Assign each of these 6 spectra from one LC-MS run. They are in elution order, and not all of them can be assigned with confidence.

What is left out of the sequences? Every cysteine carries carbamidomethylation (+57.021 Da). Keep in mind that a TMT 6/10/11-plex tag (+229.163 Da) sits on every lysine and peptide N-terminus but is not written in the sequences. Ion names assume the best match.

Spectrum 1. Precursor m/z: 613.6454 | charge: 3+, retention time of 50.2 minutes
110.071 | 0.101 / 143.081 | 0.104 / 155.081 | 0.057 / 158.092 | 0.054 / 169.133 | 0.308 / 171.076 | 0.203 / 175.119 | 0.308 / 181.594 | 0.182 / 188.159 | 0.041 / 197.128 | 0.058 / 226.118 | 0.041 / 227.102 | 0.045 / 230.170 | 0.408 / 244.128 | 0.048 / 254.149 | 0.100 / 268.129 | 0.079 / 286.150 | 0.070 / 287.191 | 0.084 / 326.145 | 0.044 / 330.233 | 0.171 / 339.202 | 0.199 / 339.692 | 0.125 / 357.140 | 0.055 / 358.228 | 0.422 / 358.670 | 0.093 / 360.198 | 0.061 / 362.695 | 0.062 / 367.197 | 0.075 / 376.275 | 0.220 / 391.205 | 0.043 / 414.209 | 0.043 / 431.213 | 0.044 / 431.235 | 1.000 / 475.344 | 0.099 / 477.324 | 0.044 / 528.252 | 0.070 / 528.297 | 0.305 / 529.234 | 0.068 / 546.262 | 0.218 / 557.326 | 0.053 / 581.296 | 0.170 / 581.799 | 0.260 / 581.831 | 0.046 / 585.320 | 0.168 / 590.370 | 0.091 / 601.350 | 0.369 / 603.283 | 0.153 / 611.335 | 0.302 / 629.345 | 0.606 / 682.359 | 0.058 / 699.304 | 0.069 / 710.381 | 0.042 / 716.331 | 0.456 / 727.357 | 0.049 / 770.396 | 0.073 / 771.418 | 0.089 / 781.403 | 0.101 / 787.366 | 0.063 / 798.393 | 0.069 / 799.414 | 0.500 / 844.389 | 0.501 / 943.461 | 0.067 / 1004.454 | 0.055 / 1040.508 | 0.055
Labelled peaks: {"int. P(ox)G-CO": 143.081, "int. GP": 155.081, "y(1)-NH3": 158.092, "int. PV-CO": 169.133, "int. P(ox)G": 171.076, "y(1)": 175.119, "int. PV": 197.128, "intact tag": 230.170, "int. GPV": 254.149, "int. P(ox)GP": 268.129, "y(2)-NH3": 286.150, "b(1)": 287.191, "a(2)": 330.233, "int. AP(ox)GD": 357.140, "b(2)": 358.228, "y(7) 2+": 358.670, "y(3)": 360.198, "int. P(ox)GPV": 367.197, "y(4)-NH3": 414.209, "y(4)": 431.235, "y(5)-H2O": 528.252, "b(4)": 528.297, "y(5)-NH3": 529.234, "y(5)": 546.262, "a(5)": 601.350, "y(6)": 603.283, "b(5)-H2O": 611.335, "b(5)": 629.345, "y(7)-NH3": 699.304, "y(7)": 716.331, "a(7)": 771.418, "b(7)-H2O": 781.403, "y(8)": 787.366, "b(7)": 799.414, "y(9)": 844.389, "y(10)": 943.461, "y(11)": 1040.508}
Peptide: GAP(ox)GTP(ox)GPVGAP(ox)GDAGQR (0.75)

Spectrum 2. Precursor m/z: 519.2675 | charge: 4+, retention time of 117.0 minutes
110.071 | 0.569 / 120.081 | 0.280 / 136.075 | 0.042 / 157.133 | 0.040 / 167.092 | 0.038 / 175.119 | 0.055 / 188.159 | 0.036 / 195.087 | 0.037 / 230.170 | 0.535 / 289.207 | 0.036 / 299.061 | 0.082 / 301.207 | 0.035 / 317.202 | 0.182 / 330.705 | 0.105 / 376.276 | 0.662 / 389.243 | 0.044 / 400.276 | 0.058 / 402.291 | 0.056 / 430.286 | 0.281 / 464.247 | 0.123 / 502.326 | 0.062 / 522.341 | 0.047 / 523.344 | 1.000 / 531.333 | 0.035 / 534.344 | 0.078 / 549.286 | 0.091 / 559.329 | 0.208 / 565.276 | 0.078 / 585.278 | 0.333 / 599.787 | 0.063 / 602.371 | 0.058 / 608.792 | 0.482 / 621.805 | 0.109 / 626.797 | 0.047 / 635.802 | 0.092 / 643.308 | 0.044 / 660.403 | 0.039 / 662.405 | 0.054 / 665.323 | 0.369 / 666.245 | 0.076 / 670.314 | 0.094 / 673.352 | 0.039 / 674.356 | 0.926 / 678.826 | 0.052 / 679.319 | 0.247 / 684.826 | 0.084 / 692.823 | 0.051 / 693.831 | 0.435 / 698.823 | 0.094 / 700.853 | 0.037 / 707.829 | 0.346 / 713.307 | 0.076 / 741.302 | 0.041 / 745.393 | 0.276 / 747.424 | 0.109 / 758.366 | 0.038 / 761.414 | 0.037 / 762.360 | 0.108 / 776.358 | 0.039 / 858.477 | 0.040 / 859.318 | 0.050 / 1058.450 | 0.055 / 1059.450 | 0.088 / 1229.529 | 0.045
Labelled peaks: {"imm H": 110.071, "imm F": 120.081, "int. GH-CO": 167.092, "int. GH": 195.087, "intact tag": 230.170, "a(1)": 289.207, "b(1)": 317.202, "y(3) 2+": 330.705, "y(1)": 376.276, "a(2)": 402.291, "b(2)": 430.286, "y(2)": 523.344, "a(3)": 531.333, "b(3)": 559.329, "y(8) 2+": 565.276, "y(9)-H2O 2+": 599.787, "y(9) 2+": 608.792, "y(3)": 660.403, "b(4)": 674.356, "y(11) 2+": 700.853, "b(5)": 745.393, "y(12) 2+": 758.366, "b(13) 2+": 776.358, "b(6)": 858.477}
Peptide: SLEDALSSDTSGHFK with a sodium ion in place of a proton (+21.982 Da); the site is not settled (0.90)

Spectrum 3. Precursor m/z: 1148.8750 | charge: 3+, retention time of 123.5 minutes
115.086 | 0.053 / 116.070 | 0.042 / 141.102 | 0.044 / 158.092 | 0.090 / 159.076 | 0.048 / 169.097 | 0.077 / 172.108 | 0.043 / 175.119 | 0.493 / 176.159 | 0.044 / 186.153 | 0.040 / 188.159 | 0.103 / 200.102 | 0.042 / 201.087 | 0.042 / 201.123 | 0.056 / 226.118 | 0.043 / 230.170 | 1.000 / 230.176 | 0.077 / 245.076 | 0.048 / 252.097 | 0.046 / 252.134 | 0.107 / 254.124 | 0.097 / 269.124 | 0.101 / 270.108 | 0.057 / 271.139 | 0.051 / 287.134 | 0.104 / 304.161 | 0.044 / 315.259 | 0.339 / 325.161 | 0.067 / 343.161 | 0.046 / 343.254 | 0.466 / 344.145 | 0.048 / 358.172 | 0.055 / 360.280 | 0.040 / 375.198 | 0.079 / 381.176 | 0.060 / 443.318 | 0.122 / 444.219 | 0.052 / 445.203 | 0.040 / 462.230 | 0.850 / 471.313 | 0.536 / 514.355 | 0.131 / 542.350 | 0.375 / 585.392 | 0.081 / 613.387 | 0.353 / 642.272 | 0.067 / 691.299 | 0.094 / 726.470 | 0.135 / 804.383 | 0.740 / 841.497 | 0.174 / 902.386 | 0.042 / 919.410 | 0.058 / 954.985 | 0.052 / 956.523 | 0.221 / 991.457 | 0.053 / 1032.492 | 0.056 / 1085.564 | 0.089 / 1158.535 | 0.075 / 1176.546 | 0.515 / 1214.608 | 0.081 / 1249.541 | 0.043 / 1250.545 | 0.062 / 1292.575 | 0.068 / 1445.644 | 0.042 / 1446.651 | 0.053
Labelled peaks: {"int. PA-CO": 141.102, "y(1)-NH3": 158.092, "int. SA": 159.076, "int. PA": 169.097, "int. QA-CO": 172.108, "y(1)": 175.119, "int. QA": 200.102, "int. EA": 201.087, "int. SL": 201.123, "intact tag": 230.170, "int. DE": 245.076, "int. PGN(deam)": 270.108, "int. QAA": 271.139, "y(2)-NH3": 287.134, "y(2)": 304.161, "a(1)": 315.259, "int. DLGG": 343.161, "b(1)": 343.254, "int. LDD": 344.145, "y(3)-NH3": 358.172, "y(3)": 375.198, "a(2)": 443.318, "y(4)-H2O": 444.219, "y(4)-NH3": 445.203, "y(4)": 462.230, "b(2)": 471.313, "a(3)": 514.355, "b(3)": 542.350, "a(4)": 585.392, "b(4)": 613.387, "y(7)": 691.299, "b(5)": 726.470, "y(8)": 804.383, "b(6)": 841.497, "y(9)-NH3": 902.386, "y(9)": 919.410, "b(7)": 956.523, "y(10)": 1032.492, "b(8)": 1085.564, "y(12)-H2O": 1158.535, "y(12)": 1176.546, "b(9)": 1214.608, "y(15)": 1445.644, "y(15) iso1": 1446.651}
Peptide: LQAALDDEEAGGRPAM(ox)EPGN(deam)GSLDLGGDSAER (0.90)
Chemical formula: C137[13C]4H227N40[15N]O57S
Monoisotopic mass: 3443.5950 Da
Cleavages seen: 19 of 31

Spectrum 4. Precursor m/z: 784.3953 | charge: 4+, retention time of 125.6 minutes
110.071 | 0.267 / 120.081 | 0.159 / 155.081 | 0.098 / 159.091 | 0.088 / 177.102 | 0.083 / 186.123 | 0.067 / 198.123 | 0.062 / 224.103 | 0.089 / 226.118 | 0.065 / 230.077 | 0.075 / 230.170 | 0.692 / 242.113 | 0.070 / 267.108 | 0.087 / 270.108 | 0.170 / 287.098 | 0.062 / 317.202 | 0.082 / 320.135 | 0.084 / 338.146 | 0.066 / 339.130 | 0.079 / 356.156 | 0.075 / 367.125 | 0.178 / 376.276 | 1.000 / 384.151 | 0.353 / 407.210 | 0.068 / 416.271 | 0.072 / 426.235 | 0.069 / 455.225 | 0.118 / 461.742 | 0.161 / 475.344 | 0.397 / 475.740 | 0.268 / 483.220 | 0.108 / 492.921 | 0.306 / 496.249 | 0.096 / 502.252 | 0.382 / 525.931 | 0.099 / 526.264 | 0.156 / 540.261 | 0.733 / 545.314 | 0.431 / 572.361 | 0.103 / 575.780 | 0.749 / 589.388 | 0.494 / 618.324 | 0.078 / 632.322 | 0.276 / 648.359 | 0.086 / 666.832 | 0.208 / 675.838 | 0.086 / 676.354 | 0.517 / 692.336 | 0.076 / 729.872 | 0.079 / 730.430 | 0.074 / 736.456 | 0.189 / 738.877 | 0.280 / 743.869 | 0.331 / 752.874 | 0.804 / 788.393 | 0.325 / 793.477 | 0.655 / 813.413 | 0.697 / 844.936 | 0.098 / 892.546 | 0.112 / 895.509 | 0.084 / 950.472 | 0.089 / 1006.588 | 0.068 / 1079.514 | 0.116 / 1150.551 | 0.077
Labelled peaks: {"intact tag": 230.170, "y(1)": 376.276, "y(7)-H2O 2+": 502.252, "y(8) 2+": 575.780, "y(9) 2+": 632.322, "y(8)": 1150.551}
Peptide: GGSESLSLEGEGLAPAGELEGLDAECK selected as M+1 (0.35)

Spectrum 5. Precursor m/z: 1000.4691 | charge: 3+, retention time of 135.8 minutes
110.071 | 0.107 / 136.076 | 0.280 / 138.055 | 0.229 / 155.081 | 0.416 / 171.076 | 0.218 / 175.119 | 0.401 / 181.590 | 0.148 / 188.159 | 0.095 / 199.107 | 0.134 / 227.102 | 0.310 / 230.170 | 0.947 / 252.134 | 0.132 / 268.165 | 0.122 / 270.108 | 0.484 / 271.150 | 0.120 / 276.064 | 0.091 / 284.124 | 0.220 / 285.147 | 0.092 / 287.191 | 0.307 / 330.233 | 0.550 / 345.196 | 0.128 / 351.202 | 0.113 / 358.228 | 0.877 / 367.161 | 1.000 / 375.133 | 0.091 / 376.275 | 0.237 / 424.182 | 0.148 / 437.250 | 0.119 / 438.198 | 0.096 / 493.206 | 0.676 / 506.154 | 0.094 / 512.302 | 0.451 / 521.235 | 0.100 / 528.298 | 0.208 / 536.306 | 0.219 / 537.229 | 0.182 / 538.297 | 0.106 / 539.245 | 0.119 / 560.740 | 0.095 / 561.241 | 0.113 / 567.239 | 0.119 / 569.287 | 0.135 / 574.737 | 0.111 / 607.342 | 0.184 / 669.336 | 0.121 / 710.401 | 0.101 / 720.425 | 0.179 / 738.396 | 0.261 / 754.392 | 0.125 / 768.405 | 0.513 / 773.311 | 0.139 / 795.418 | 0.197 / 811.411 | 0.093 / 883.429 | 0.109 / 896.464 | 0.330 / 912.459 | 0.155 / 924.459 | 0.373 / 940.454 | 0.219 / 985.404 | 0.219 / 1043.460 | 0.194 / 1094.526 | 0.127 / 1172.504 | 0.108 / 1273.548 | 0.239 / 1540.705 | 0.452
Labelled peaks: {"imm H": 110.071, "imm Y": 136.076, "intact tag": 230.170, "b(3) 2+": 285.147, "b(1)": 345.196, "y(1)": 376.275, "b(7) 2+": 493.206, "y(2)": 536.306, "b(3)": 569.287, "b(8) 2+": 574.737, "y(3)": 607.342, "y(4)": 720.425, "b(7)": 985.404}
Peptide: DSHEDGDYYEVDIN(deam)GPEILACK selected as M+1 (0.75)

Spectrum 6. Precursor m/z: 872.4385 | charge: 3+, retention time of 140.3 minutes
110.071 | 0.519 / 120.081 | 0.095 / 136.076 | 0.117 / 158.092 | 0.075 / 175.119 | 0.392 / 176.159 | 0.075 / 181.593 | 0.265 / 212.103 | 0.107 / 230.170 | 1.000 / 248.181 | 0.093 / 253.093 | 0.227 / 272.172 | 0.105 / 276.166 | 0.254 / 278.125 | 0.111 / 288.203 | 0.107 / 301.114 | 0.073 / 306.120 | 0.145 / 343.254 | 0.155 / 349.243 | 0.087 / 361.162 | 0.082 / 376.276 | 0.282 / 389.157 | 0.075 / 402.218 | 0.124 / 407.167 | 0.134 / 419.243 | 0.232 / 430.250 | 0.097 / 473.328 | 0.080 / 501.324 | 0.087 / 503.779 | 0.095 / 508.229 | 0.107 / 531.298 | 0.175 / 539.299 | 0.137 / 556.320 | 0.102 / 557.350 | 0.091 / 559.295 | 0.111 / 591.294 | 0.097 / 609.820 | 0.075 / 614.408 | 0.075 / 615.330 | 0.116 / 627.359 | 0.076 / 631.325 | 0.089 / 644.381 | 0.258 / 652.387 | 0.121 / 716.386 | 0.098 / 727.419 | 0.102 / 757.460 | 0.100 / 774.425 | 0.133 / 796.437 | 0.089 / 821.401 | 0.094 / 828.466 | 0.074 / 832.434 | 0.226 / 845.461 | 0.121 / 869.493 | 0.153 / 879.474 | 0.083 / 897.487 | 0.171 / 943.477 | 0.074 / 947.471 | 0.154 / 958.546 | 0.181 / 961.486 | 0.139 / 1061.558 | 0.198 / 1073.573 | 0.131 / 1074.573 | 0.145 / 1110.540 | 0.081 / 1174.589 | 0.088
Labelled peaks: {"imm H": 110.071, "y(1)-NH3": 158.092, "y(1)": 175.119, "intact tag": 230.170, "y(2)": 288.203, "int. DNA": 301.114, "y(3)-NH3": 402.218, "y(3)": 419.243, "b(3)-CH4SO": 539.299, "b(9)-H2O 2+": 591.294, "b(4)-CH4SO": 652.387, "b(4)": 716.386, "b(6)-CH4SO": 796.437, "y(7)": 832.434, "b(7)-CH4SO": 897.487, "b(7)-H2O": 943.477, "b(7)": 961.486, "y(10)": 1174.589}
Peptide: PM(ox)EISGTHTEINLDNAIDMIR (0.75); alternatively P(ox)MEISGTHTEINLDNAIDMIR (0.15)

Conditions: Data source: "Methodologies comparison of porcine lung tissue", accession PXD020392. Species sampled: Sus scrofa domesticus. Conditions of this sample: material: lung tissue; tmt mix: control and hydrogen sulfide inhalation lung samples; fraction: fraction 4. Cleavage enzyme: trypsin. Instrument = Orbitrap Fusion Lumos; fragmentation = HCD.